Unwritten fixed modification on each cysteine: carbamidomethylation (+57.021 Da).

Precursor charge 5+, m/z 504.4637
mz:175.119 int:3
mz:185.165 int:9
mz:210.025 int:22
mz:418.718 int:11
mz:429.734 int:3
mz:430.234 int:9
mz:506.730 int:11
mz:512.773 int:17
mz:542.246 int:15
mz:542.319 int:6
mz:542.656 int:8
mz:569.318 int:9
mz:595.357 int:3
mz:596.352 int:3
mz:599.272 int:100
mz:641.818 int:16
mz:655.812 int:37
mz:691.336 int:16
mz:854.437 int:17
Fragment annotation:
| m/z | ion |
|---|---|
| 596.35 | y6 |
| 854.44 | y8 +EE |
| 512.77 | y10^2 +GI |
| 569.32 | y11^2 +L |
| 506.73 | b8^2 |
| 542.25 | b9^2 +A |
| 599.27 | b10^2 +N |
| 655.81 | b11^2 +L |
| 691.34 | b12^2 +A |
| 418.72 | y8-18^2 |
Call: VRNNEFDHANLALGIEEAHALGK
Estimated confidence: 90%
Backbone bonds with an ion: 8 of 22; Residues whose order the peaks leave open: V1-H8, G14-I15, A18-K23

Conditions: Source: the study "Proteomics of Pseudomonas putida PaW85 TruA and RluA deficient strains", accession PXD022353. Species of origin: Pseudomonas putida KT2440. Recorded for this sample: strain: PaW85 (KT2440 isogenic); material: whole cells; genotype: rluA deletion; medium: M9 glucose + casamino acids; time: mid-log phase. The proteins were cleaved with trypsin. MS/MS acquired on LTQ Orbitrap XL.